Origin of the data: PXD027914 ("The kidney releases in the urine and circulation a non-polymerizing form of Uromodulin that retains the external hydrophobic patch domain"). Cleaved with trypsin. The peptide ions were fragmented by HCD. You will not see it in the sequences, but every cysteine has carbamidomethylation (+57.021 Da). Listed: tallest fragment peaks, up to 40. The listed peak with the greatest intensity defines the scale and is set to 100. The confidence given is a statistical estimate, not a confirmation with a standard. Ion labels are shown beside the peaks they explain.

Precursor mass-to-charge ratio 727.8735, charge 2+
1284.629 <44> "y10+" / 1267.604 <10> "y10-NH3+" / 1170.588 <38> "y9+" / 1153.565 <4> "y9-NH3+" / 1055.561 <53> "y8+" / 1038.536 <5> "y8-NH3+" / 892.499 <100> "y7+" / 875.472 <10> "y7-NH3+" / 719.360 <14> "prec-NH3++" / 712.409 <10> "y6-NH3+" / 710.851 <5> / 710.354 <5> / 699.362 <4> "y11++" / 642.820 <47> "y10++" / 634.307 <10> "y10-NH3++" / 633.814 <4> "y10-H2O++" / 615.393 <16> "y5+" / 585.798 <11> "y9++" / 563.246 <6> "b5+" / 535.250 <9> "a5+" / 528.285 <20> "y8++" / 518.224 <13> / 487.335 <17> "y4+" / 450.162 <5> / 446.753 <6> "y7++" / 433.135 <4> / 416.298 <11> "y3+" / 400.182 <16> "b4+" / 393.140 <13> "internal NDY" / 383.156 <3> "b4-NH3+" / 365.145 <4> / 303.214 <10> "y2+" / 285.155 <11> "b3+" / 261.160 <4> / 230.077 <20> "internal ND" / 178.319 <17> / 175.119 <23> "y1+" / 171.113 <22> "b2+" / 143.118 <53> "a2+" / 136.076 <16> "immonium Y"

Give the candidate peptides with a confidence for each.
GINDYYNQALKR
ID confidence: near certain

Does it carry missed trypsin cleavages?
missed=1; after K11.